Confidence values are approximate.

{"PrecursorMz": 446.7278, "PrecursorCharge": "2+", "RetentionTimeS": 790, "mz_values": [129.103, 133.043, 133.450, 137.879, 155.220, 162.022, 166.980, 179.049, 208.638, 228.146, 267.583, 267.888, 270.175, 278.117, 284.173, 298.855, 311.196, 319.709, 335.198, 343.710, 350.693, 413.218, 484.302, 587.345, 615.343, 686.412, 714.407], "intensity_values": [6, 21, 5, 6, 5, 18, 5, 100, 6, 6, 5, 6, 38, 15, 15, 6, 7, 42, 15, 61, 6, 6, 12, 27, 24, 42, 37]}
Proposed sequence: ARKQMVC[+57.0215] (prob. 98%)
Chemical formula: C35H65N13O10S2 | Backbone bonds with an ion: 4 of 6 | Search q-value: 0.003 | Protein match: 40S ribosomal protein S24 (LOC113494829, A0A7E5VLP1) | Location: 20-26 | Species: Trichoplusia ni | Measured neutral mass: 891.441 Da
Peaks accounted for: {"179.05": "y1", "278.12": "y2", "228.15": "b2", "484.30": "b4", "615.34": "b5", "714.41": "b6", "587.35": "a5", "686.41": "a6", "133.04": "imm. C(cam)"}

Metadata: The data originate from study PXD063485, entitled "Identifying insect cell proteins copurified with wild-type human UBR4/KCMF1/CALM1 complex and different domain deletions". Organism of origin: Trichoplusia ni. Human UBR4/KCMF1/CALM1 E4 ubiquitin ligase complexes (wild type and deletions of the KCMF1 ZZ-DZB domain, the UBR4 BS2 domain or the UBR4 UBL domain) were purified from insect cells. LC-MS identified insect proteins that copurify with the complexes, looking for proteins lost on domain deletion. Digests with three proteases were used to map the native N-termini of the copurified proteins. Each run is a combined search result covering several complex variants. Cleaved with Asp-N. The measurements used Orbitrap Exploris 480 as the mass spectrometer and HCD for fragmentation.